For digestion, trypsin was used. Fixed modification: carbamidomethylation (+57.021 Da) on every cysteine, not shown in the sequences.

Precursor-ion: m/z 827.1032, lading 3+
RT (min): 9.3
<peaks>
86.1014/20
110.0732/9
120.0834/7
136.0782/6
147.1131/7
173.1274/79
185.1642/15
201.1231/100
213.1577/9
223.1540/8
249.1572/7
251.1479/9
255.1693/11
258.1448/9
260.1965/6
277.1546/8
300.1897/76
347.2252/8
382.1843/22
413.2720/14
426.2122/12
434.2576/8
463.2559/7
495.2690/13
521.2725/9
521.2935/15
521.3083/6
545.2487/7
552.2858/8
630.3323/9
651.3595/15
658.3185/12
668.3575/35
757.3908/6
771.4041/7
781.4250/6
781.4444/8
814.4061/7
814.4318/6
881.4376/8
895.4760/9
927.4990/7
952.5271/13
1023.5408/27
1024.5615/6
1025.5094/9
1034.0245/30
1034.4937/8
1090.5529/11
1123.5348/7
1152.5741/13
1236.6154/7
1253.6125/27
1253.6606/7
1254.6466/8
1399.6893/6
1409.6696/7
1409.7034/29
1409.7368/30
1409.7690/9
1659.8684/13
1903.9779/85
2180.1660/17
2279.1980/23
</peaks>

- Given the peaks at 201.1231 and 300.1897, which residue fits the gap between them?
  A gap of 99.0666 fits valine (V), residue mass 99.0684.

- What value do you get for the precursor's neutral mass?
  Evaluating 3 × (m/z − 1.00728) gives 2478.288 Da.

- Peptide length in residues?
  23 residues.

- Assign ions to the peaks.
  y1 +K (147.1131); y2 +I (260.1965); y3 +S (347.2252); y4 +S (434.2576); y5 +S (521.2935); y6 +F (668.3575); y7 +L (781.4444); y8 +N (895.4760); y9 +G (952.5271); y10 +A (1023.5408); y11 +E (1152.5741); y12 +T (1253.6606); y14 +GV (1409.7368); y16 +HL (1659.8684); y18 +PF (1903.9779); y19++ +Y (1034.0245); y20 +I (2180.1660); y20++ (1090.5529); y21 +V (2279.1980); b2 +SL (201.1231); b3 +V (300.1897); b4 +I (413.2720); y12-NH3 (1236.6154); y19-NH3++ (1025.5094); a2 (173.1274); int. LV-CO (185.1642); int. LV (213.1577); int. HL-CO (223.1540); int. IY-CO (249.1572); int. HL (251.1479); int. GVT (258.1448); int. IY (277.1546); int. PFH (382.1843); int. PFHL (495.2690); int. IYPF (521.2725); int. YPFH (545.2487); int. PFHLGV (651.3595); imm(H) (110.0732); imm(F) (120.0834); imm(Y) (136.0782)

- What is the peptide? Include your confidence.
    SLVIYPFHLGVTEAGNLFSSSIK	99%

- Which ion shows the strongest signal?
  At m/z 201.1231: b2, corresponding to the first 2 residues (SL), charge 1+.

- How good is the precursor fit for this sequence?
  Referenced to the computed m/z of 827.1126, the error is -11.3 ppm.

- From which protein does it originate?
  4-hydroxy-3-methylbut-2-en-1-yl diphosphate synthase (flavodoxin) (ispG, A0A7Z6SS80, Helicobacter pylori), residues 191 to 213.

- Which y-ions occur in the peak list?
  y1, y2, y3, y4, y5, y6, y7, y8, y9, y10, y11, y12, y14, y16, y18, y19, y20 and y21.